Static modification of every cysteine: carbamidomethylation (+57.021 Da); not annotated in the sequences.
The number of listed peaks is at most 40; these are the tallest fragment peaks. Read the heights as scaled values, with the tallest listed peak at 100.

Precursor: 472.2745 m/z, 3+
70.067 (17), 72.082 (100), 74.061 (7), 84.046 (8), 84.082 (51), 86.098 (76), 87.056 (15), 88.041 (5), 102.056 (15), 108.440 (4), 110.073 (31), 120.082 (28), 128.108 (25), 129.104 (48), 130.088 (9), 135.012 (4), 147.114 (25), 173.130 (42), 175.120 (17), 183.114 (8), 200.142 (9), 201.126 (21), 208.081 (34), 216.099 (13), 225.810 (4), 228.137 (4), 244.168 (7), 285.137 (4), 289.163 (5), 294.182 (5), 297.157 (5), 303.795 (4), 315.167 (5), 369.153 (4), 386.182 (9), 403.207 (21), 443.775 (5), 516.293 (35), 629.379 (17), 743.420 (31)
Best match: [Acetyl]-TTVKVTNLLNNR, 0.99
PTMs: acetylation on the N-terminus; Elemental formula: C60H107N19O20; Mass error: +5.4 ppm; Cleavages seen: 6 of 11
What each peak is: 175.120 y1 | 289.163 y2 | 403.207 y3 | 516.293 y4 | 629.379 y5 | 743.420 y6 | 386.182 y3-NH3 | 173.130 int(TV-CO) | 183.114 int(TV-H2O) | 200.142 int(NL-CO) | 201.126 int(TV) | 216.099 int(TN) | 228.137 int(NL) | 297.157 int(VTN-H2O) | 315.167 int(VTN) | 72.082 V immonium | 74.061 T immonium | 84.082 K-NH3 immonium | 86.098 L/I immonium | 87.056 N immonium

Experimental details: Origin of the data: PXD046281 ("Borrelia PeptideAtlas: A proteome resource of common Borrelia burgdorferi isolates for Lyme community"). The sample derives from Borreliella burgdorferi. Experimental condition: strain: B31; time: stationary phase; method: Q Exactive.